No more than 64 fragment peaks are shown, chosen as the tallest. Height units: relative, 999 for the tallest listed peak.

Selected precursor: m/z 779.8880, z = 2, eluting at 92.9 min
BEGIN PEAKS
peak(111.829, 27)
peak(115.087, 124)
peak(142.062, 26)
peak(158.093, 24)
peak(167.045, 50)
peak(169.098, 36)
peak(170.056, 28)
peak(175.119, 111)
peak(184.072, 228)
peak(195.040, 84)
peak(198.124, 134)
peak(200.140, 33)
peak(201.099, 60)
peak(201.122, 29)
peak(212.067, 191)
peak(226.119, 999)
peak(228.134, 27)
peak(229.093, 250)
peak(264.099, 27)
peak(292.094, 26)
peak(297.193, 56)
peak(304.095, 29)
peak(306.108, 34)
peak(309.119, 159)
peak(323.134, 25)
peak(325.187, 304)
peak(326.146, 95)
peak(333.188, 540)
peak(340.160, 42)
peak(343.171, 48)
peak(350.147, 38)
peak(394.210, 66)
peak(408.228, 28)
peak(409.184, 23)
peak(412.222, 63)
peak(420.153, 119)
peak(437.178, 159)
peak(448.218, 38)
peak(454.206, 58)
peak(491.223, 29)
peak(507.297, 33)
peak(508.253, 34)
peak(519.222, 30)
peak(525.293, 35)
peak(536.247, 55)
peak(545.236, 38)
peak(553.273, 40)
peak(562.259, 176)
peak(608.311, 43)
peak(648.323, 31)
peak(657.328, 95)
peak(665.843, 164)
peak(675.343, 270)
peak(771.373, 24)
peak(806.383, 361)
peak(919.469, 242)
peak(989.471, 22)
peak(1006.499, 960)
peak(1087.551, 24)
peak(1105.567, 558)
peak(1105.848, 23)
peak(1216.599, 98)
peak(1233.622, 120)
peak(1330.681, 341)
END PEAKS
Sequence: NNPQVSLMLNDGTR
Probability: 0.99
Competing matches: none close
Modified residues: none; Elemental formula: C63H107N21O23S; Explained intensity: 84%; Backbone bonds with an ion: 11 of 13; Taxon: Caenorhabditis elegans; Neutral mass: 1557.761 Da
Fragment matches:
BEGIN PEAKS
peak(111.829, 27) = n/a
peak(115.087, 124) = n/a
peak(142.062, 26) = n/a
peak(158.093, 24) = y(1)-NH3
peak(167.045, 50) = n/a
peak(169.098, 36) = n/a
peak(170.056, 28) = n/a
peak(175.119, 111) = y(1)
peak(184.072, 228) = n/a
peak(195.040, 84) = n/a
peak(198.124, 134) = internal PQ-CO
peak(200.140, 33) = internal QV-CO
peak(201.099, 60) = a(2)
peak(201.122, 29) = internal SL
peak(212.067, 191) = b(2)-NH3
peak(226.119, 999) = internal PQ
peak(228.134, 27) = internal QV
peak(229.093, 250) = b(2)
peak(264.099, 27) = n/a
peak(292.094, 26) = n/a
peak(297.193, 56) = n/a
peak(304.095, 29) = n/a
peak(306.108, 34) = n/a
peak(309.119, 159) = b(3)-NH3
peak(323.134, 25) = n/a
peak(325.187, 304) = internal PQV
peak(326.146, 95) = b(3)
peak(333.188, 540) = y(3)
peak(340.160, 42) = internal NPQ
peak(343.171, 48) = n/a
peak(350.147, 38) = n/a
peak(394.210, 66) = n/a
peak(408.228, 28) = n/a
peak(409.184, 23) = n/a
peak(412.222, 63) = internal PQVS
peak(420.153, 119) = n/a
peak(437.178, 159) = b(4)-NH3
peak(448.218, 38) = y(4)
peak(454.206, 58) = b(4)
peak(491.223, 29) = n/a
peak(507.297, 33) = n/a
peak(508.253, 34) = n/a
peak(519.222, 30) = n/a
peak(525.293, 35) = n/a
peak(536.247, 55) = b(5)-NH3
peak(545.236, 38) = y(5)-NH3
peak(553.273, 40) = b(5)
peak(562.259, 176) = y(5)
peak(608.311, 43) = y(11)-H2O++
peak(648.323, 31) = n/a
peak(657.328, 95) = y(6)-H2O
peak(665.843, 164) = y(12)++
peak(675.343, 270) = y(6)
peak(771.373, 24) = parent-NH3++
peak(806.383, 361) = y(7)
peak(919.469, 242) = y(8)
peak(989.471, 22) = y(9)-NH3
peak(1006.499, 960) = y(9)
peak(1087.551, 24) = y(10)-H2O
peak(1105.567, 558) = y(10)
peak(1105.848, 23) = n/a
peak(1216.599, 98) = y(11)-NH3
peak(1233.622, 120) = y(11)
peak(1330.681, 341) = y(12)
END PEAKS

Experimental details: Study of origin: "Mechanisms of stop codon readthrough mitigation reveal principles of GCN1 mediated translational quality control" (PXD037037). The study's record names Caenorhabditis elegans and Homo sapiens. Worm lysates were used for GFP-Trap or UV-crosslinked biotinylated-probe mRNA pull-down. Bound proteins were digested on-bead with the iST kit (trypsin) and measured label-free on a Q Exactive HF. Proteins were digested with trypsin. Instrument and fragmentation method: Q Exactive HF, HCD.